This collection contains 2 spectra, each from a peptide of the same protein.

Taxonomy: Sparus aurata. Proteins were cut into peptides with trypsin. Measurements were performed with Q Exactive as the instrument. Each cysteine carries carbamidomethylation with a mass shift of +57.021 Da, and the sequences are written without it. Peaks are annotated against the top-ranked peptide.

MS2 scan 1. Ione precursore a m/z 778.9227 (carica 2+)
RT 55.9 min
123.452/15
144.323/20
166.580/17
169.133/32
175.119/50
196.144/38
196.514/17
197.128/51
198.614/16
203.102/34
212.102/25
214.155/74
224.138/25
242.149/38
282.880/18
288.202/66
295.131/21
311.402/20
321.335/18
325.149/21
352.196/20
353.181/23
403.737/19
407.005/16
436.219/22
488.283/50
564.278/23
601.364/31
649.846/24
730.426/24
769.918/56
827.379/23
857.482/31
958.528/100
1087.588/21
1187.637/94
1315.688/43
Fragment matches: 175.119 y1 +R | 288.202 y2 +L | 488.283 y4 +AE | 601.364 y5 +L | 857.482 y7 +QQ | 958.528 y8 +T | 1187.637 y10 +TQ | 1315.688 y11 +Q | 242.149 b2 +QI | 649.846 y11-NH3^2 | 224.138 b2-H2O | 352.196 b3-H2O | 353.181 b3-NH3 | 214.155 a2 | 769.918 precursor-H2O^2
Proposed sequence: QIQTQTQQLAELR [0.99]

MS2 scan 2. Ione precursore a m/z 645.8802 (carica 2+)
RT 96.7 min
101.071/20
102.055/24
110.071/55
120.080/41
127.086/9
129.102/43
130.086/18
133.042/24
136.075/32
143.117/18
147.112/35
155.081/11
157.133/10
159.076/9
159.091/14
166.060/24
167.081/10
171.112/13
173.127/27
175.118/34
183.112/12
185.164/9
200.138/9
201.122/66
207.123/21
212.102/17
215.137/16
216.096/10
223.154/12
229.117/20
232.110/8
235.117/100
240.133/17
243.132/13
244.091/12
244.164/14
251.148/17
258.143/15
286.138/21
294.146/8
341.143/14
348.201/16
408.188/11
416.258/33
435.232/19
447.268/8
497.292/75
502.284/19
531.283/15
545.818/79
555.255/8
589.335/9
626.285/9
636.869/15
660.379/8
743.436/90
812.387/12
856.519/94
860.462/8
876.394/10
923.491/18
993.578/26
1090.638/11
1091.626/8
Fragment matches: 175.118 y1 +R | 416.258 y3 +QL | 531.283 y4 +D | 743.436 y6 +VL | 856.519 y7 +L | 993.578 y8 +H | 497.292 y8^2 | 1090.638 y9 +P | 545.818 y9^2 | 589.335 y10^2 +S | 201.122 b2 +LS | 435.232 b4 +PH | 502.284 b9^2 | 183.112 b2-H2O | 173.127 a2 | 636.869 precursor-H2O^2 | 207.123 int PH-CO | 216.096 int DQ-CO | 223.154 int HL-CO | 229.117 int LD | 235.117 int PH | 244.091 int DQ | 251.148 int HL | 348.201 int PHL | 447.268 int PHLV | 101.071 immonium Q | 110.071 immonium H
Proposed sequence: LSPHLVLDQLR [0.99]

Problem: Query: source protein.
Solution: Myosin-10-like (myh14, A0A671X9Y8).